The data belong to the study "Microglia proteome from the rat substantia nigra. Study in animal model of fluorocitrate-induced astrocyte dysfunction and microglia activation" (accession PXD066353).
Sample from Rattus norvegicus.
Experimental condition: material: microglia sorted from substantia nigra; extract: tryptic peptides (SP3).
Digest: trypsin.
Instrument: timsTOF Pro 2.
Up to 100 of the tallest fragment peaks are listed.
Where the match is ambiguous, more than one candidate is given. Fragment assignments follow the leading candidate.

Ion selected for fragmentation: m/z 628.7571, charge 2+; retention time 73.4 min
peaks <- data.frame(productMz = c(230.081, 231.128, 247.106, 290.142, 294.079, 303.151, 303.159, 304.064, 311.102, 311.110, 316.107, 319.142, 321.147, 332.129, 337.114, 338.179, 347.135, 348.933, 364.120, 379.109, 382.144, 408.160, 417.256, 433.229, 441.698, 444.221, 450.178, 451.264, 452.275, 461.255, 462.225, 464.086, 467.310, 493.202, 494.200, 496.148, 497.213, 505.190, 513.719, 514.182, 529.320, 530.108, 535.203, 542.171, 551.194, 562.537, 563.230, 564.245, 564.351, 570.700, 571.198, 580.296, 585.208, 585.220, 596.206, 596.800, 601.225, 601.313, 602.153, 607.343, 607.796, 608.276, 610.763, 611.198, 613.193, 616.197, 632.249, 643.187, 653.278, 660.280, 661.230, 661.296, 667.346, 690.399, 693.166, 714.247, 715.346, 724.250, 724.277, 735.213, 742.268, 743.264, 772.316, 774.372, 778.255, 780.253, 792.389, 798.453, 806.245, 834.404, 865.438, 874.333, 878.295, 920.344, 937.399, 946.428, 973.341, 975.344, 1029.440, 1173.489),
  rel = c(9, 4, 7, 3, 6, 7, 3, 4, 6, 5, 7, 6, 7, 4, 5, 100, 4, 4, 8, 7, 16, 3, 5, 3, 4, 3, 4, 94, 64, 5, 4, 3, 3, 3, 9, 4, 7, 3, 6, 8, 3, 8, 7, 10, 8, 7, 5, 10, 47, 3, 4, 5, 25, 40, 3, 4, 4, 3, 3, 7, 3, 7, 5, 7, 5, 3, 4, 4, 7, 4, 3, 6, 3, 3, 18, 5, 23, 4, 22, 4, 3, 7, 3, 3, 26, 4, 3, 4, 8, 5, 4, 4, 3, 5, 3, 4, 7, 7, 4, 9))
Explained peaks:
247.11 → b2-CH4SO+
311.11 → b2+
338.18 → y2+
379.11 → internal M(ox)AC(cam)
382.14 → b3+
451.26 → y3+
530.11 → internal M(ox)AC(cam)C(triox)
542.17 → b4+
564.35 → y4+
693.17 → b5+
715.35 → y5+
778.26 → a6+
806.25 → b6+
946.43 → y7+
Best candidate: YM(ox)AC(cam)C(triox)LLYR
How sure: 90%
Could also be: n/a
Modified residues: oxidation on M2, carbamidomethylation on C4 and trioxidation on C5 | Elemental formula: C52H81N13O17S3 | Monoisotopic mass: 1255.5036 Da | Intensity explained: 40% | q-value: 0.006 | Order not fixed by the main ion series: Y1-M2, Y8-R9